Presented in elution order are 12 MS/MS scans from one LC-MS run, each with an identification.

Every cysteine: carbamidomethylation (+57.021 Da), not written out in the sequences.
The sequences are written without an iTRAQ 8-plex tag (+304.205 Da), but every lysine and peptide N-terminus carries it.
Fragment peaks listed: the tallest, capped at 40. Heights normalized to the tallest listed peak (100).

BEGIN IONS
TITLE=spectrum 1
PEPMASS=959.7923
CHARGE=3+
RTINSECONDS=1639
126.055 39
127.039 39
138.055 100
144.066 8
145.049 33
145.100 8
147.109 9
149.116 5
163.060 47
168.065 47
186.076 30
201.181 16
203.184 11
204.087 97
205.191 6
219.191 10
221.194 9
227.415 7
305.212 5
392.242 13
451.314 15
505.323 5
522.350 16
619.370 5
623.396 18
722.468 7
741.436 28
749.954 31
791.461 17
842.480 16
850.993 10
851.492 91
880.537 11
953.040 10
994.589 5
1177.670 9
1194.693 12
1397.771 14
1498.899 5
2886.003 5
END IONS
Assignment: SLN(HexNAc2Hex6)GTVTAK - highly likely
Calculated monoisotopic mass: 2876.3733 Da
Matched peaks: oxonium HexNAc fragment = 138.055, oxonium HexNAc = 204.087, Y1^2+ = 851.492, oxonium HexNAc-2H2O = 168.065, Y0^2+ = 749.954, oxonium HexNAc-H2O = 186.076, y3 = 623.396, y2 = 522.350, y1 = 451.314, b1 = 392.242, y6 = 880.537, Y2^2+ = 953.040, oxonium HexNAc fragment = 144.066, y4 = 722.468, y7 = 994.589, Y0 = 1498.899, cleaved tag = 305.212, b2 = 505.323, b3 = 619.370

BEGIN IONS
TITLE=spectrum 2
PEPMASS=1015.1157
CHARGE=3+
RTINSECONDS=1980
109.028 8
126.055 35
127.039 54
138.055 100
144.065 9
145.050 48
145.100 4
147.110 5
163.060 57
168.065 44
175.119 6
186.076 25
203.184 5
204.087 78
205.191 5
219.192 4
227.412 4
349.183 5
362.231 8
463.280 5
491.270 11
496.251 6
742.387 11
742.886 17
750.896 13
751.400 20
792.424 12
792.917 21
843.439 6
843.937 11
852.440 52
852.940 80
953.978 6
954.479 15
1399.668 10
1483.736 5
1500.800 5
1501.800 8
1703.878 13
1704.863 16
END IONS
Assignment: GELN(HexNAc2Hex7)STVFSSR via the M+2 peak - highly likely
Calculated monoisotopic mass: 3040.3172 Da
Matched peaks: oxonium HexNAc fragment = 138.055, Y1^2+ isotope = 852.940, oxonium HexNAc = 204.087, Y1^2+ = 852.440, oxonium HexNAc-2H2O = 168.065, oxonium HexNAc-H2O = 186.076, Y0^2+ isotope = 751.400, Y2^2+ isotope = 954.479, Y0^2+ = 750.896, Y1 = 1703.878, b2 = 491.270, oxonium HexNAc fragment = 144.065, b1 = 362.231, Y0 isotope = 1501.800, Y2^2+ = 953.978, y4 = 496.251, y1 = 175.119, Y0 = 1500.800, y3 = 349.183, a2 = 463.280

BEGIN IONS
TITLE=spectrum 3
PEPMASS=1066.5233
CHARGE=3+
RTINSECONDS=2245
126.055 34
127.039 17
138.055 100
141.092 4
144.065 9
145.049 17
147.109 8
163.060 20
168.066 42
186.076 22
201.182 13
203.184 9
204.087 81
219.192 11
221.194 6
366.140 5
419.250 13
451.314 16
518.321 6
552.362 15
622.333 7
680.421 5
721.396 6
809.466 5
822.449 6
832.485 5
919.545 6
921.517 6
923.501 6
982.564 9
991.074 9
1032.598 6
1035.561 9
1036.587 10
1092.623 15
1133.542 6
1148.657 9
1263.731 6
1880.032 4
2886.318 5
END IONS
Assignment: N(HexNAc2Hex5)VTVNILNEQTK - highly likely
Calculated monoisotopic mass: 3196.5694 Da
Matched peaks: oxonium HexNAc fragment = 138.055, oxonium HexNAc = 204.087, oxonium HexNAc-2H2O = 168.066, oxonium HexNAc-H2O = 186.076, y1 = 451.314, Y1^2+ = 1092.623, y2 = 552.362, b1 = 419.250, y6 = 1036.587, oxonium HexNAc fragment = 144.065, Y0^2+ = 991.074, b2 = 518.321, y5 = 923.501, y8 = 1263.731, y4 = 809.466, y3 = 680.421, oxonium HexHexNAc = 366.140, b5 = 832.485

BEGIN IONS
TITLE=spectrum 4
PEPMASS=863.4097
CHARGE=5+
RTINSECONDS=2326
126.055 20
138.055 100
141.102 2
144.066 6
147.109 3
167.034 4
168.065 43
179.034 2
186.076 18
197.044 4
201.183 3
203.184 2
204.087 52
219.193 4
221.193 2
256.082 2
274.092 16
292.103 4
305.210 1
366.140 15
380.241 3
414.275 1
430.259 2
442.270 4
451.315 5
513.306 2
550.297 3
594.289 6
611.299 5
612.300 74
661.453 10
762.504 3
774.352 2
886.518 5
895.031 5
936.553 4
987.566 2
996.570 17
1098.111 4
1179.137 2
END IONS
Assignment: HANWTLTPLK, glycosylated (about 2524 Da of glycan, composition uncertain) - highly likely
Matched peaks: oxonium HexNAc fragment = 138.055, oxonium HexNAc = 204.087, oxonium HexNAc-2H2O = 168.065, oxonium HexNAc-H2O = 186.076, Y1^2+ = 996.570, oxonium HexHexNAc = 366.140, y3 = 661.453, oxonium HexNAc fragment = 144.066, Y0^2+ = 895.031, y1 = 451.315, b1 = 442.270, Y2^2+ = 1098.111, y4 = 762.504, b2 = 513.306, Y3^2+ = 1179.137, cleaved tag = 305.210, a1 = 414.275

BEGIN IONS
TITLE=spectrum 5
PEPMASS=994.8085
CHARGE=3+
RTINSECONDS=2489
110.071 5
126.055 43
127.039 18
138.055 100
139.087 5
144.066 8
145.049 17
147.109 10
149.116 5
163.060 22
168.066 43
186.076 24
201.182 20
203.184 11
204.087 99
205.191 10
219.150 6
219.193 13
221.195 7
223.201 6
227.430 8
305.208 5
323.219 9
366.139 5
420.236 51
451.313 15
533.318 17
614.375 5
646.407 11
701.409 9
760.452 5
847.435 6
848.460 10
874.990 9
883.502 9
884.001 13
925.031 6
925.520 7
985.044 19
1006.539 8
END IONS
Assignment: DILN(HexNAc2Hex5)GTFSYK - highly likely
Calculated monoisotopic mass: 2981.4100 Da; Source protein: Fibroblast activation protein alpha (FAP, A0A8C2P1E3); Location: 51-60
Matched peaks: oxonium HexNAc fragment = 138.055, oxonium HexNAc = 204.087, b1 = 420.236, oxonium HexNAc-2H2O = 168.066, oxonium HexNAc-H2O = 186.076, Y1^2+ = 985.044, b2 = 533.318, y1 = 451.313, Y0^2+ isotope = 884.001, b3 = 646.407, y3 = 701.409, Y0^2+ = 883.502, oxonium HexNAc fragment = 144.066, y6 = 1006.539, oxonium HexHexNAc = 366.139, cleaved tag = 305.208, y2 = 614.375, b4 = 760.452

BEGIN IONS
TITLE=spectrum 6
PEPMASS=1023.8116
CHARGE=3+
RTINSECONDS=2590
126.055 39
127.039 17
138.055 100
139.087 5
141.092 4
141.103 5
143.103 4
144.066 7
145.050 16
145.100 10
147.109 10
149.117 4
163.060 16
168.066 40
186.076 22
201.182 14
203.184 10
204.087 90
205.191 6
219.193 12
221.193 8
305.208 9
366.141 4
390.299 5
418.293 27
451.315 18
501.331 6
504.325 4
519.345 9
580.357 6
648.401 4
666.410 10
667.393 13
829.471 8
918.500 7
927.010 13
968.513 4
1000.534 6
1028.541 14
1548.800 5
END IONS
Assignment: LTFYGN(HexNAc2Hex5)WSEK - highly likely
Calculated monoisotopic mass: 3068.4209 Da
Matched peaks: oxonium HexNAc fragment = 138.055, oxonium HexNAc = 204.087, oxonium HexNAc-2H2O = 168.066, b1 = 418.293, oxonium HexNAc-H2O = 186.076, y1 = 451.315, Y1^2+ = 1028.541, y3 = 667.393, Y0^2+ = 927.010, b3 = 666.410, b2 = 519.345, cleaved tag = 305.208, b4 = 829.471, oxonium HexNAc fragment = 144.066, b6 = 1000.534, y2 = 580.357, b2-H2O = 501.331, a1 = 390.299, oxonium HexHexNAc = 366.141, b3-H2O = 648.401

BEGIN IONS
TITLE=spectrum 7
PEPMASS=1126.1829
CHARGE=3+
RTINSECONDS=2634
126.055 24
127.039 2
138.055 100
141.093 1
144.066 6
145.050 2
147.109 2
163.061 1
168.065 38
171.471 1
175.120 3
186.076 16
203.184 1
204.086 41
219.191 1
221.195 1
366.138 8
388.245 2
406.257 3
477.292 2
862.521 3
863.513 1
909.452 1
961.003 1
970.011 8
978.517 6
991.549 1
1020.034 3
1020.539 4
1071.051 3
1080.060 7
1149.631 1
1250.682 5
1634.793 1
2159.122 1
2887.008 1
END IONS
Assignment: TAN(HexNAc3Hex5)DTSAEAYNLLLR via the M+1 peak - highly likely
Calculated monoisotopic mass: 3374.5289 Da
Matched peaks: oxonium HexNAc fragment = 138.055, oxonium HexNAc = 204.086, oxonium HexNAc-2H2O = 168.065, oxonium HexNAc-H2O = 186.076, oxonium HexHexNAc = 366.138, Y1^2+ = 1080.060, oxonium HexNAc fragment = 144.066, Y0^2+ = 978.517, y11 = 1250.682, y1 = 175.120, y7 = 862.521, b1 = 406.257, b2 = 477.292, y10 = 1149.631, y8 = 991.549, Y1 = 2159.122

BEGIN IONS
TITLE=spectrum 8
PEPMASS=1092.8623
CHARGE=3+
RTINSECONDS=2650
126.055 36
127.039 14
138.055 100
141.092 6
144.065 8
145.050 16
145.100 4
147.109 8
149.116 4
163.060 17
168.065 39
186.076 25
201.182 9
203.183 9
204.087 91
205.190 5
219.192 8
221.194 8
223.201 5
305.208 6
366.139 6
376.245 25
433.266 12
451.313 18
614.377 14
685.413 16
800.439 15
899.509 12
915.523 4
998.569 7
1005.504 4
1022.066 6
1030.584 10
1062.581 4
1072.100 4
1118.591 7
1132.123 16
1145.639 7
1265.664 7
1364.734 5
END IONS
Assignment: AGPN(HexNAc2Hex5)GTLFVVDAYK - highly likely
Calculated monoisotopic mass: 3275.5792 Da
Matched peaks: oxonium HexNAc fragment = 138.055, oxonium HexNAc = 204.087, oxonium HexNAc-2H2O = 168.065, oxonium HexNAc-H2O = 186.076, b1 = 376.245, y1 = 451.313, Y1^2+ = 1132.123, y3 = 685.413, y4 = 800.439, y2 = 614.377, y5 = 899.509, b2 = 433.266, Y0^2+ = 1030.584, oxonium HexNAc fragment = 144.065, y7 = 1145.639, y6 = 998.569, cleaved tag = 305.208, oxonium HexHexNAc = 366.139, b8 = 1062.581, b7 = 915.523

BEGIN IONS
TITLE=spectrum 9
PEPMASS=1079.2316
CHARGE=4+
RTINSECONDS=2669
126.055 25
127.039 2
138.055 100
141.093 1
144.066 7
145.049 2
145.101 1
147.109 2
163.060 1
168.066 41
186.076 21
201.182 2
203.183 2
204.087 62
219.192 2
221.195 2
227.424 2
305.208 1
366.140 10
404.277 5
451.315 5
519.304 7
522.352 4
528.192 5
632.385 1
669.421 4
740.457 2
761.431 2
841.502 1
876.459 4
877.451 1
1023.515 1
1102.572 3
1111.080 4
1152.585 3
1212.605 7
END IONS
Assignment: VDLEDFENNTAFAK with an N-glycan of about 2093 Da, composition not settled - highly likely
Matched peaks: oxonium HexNAc fragment = 138.055, oxonium HexNAc = 204.087, oxonium HexNAc-2H2O = 168.066, oxonium HexNAc-H2O = 186.076, oxonium HexHexNAc = 366.140, Y1^2+ = 1212.605, oxonium HexNAc fragment = 144.066, b2 = 519.304, oxonium Hex2HexNAc = 528.192, b1 = 404.277, y1 = 451.315, b5 = 876.459, y2 = 522.352, Y0^2+ = 1111.080, y3 = 669.421, b4 = 761.431, y4 = 740.457, cleaved tag = 305.208, b3 = 632.385, y5 = 841.502, b6 = 1023.515

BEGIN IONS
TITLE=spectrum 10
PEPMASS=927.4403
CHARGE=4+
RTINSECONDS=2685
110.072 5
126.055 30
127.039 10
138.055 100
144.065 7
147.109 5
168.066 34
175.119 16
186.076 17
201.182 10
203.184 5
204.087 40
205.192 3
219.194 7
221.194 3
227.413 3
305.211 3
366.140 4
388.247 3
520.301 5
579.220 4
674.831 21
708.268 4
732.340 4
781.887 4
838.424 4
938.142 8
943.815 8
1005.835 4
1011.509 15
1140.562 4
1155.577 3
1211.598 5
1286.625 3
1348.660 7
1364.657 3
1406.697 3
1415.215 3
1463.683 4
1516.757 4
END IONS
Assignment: TNSTFVEALVDHAKEECDR, glycosylated (about 876 Da of glycan, composition uncertain), taking the precursor as the M+1 isotope peak - highly likely
Matched peaks: oxonium HexNAc fragment = 138.055, oxonium HexNAc = 204.087, oxonium HexNAc-2H2O = 168.066, y8^2+ = 674.831, oxonium HexNAc-H2O = 186.076, y1 = 175.119, Y1^3+ = 1011.509, Y0^3+ = 943.815, oxonium HexNAc fragment = 144.065, y8 = 1348.660, immonium H = 110.072, b2 = 520.301, y7 = 1211.598, oxonium HexHexNAc = 366.140, y6 = 1140.562, y9 = 1463.683, y11^2+ = 838.424, Y1^2+ = 1516.757, y10^2+ = 781.887, y4 = 579.220, y5 = 708.268, y9^2+ = 732.340, Y0^2+ = 1415.215, cleaved tag = 305.211, y17^2+ = 1155.577

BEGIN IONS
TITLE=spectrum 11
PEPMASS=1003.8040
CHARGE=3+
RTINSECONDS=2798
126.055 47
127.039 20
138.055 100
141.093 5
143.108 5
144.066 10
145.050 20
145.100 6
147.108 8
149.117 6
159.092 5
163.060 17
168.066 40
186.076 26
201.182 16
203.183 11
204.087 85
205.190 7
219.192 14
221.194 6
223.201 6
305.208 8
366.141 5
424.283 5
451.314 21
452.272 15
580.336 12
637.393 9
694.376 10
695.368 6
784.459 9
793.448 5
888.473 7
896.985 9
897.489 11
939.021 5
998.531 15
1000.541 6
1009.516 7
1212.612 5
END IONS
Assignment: FQN(HexNAc2Hex5)VTDFWK - highly likely
Calculated monoisotopic mass: 3008.3998 Da; Source protein: IKBKB interacting protein (IKBIP, A0A452F4D4); Location: 151-159
Matched peaks: oxonium HexNAc fragment = 138.055, oxonium HexNAc = 204.087, oxonium HexNAc-2H2O = 168.066, oxonium HexNAc-H2O = 186.076, y1 = 451.314, Y1^2+ = 998.531, b1 = 452.272, b2 = 580.336, Y0^2+ isotope = 897.489, b3 = 694.376, oxonium HexNAc fragment = 144.066, y3 = 784.459, y2 = 637.393, Y0^2+ = 896.985, cleaved tag = 305.208, b6 = 1009.516, y5 = 1000.541, immonium W = 159.092, a1 = 424.283, b4 = 793.448, oxonium HexHexNAc = 366.141

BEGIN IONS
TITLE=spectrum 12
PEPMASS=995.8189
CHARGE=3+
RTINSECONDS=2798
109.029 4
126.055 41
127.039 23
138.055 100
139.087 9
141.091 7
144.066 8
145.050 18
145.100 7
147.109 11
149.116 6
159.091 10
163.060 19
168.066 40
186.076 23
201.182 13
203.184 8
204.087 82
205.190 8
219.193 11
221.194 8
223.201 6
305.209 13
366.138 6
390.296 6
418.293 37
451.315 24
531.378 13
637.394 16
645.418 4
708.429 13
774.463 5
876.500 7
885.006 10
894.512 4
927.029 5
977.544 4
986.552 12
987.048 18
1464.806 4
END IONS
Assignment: IIN(HexNAc2Hex5)ETWAWK - highly likely
Calculated monoisotopic mass: 2984.4362 Da
Matched peaks: oxonium HexNAc fragment = 138.055, oxonium HexNAc = 204.087, oxonium HexNAc-2H2O = 168.066, b1 = 418.293, y1 = 451.315, oxonium HexNAc-H2O = 186.076, Y1^2+ isotope = 987.048, y2 = 637.394, b2 = 531.378, cleaved tag = 305.209, y3 = 708.429, Y1^2+ = 986.552, Y0^2+ = 885.006, immonium W = 159.091, oxonium HexNAc fragment = 144.066, y4-H2O = 876.500, a1 = 390.296, oxonium HexHexNAc = 366.138, b4 = 774.463, b3 = 645.418, y5-H2O = 977.544, y4 = 894.512

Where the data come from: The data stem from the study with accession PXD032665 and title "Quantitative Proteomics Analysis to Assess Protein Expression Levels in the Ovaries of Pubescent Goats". Sampled organism(s): Capra hircus. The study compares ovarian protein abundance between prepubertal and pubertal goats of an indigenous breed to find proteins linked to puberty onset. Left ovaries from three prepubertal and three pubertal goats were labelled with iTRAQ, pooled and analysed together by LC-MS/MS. Recorded for this sample: strain: Anhui white goat; material: ovary; itraq mix: prepubertal and pubertal ovaries. Proteins were subjected to digestion with trypsin. Instrument: Q Exactive HF.